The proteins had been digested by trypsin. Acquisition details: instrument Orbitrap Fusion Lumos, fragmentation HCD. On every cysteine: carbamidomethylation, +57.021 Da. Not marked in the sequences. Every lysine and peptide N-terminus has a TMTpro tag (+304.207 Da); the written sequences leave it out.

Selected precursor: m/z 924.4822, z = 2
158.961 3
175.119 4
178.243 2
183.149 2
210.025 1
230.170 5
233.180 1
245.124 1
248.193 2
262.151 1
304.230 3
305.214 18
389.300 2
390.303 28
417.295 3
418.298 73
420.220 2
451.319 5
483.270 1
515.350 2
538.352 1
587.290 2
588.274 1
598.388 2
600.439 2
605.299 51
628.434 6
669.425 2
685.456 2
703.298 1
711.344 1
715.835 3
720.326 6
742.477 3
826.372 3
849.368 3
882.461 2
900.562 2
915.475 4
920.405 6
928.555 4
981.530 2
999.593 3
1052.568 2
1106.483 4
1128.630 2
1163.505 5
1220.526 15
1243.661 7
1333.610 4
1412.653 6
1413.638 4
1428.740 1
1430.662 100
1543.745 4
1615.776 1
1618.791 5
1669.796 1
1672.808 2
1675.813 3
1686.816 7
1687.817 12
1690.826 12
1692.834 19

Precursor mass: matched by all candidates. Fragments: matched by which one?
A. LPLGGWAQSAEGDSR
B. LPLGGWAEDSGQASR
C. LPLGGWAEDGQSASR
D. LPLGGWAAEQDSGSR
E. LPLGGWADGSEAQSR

C, i.e. LPLGGWAEDGQSASR.

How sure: near certain
Peak assignments: y14 at 1430.662; b1 at 418.298; y6 at 605.299; a1 at 390.303; whole tag at 305.214; y12 at 1220.526; b9 at 1243.661; y9 at 920.405; y7 at 720.326; b3 at 628.434; y14-18 at 1412.653; y11 at 1163.505; y13 at 1333.610; y1 at 175.119; b6 at 928.555; y10 at 1106.483; y14-17 at 1413.638; prec-18^2 at 915.475; y14^2 at 715.835; b5 at 742.477; y8 at 849.368; b7 at 999.593; b8 at 1128.630; y4 at 420.220; a3 at 600.439; b2 at 515.350; b4 at 685.456; a6 at 900.562; y6-18 at 587.290; y2 at 262.151; y6-17 at 588.274; y2-17 at 245.124; y7-17 at 703.298; b11 at 1428.740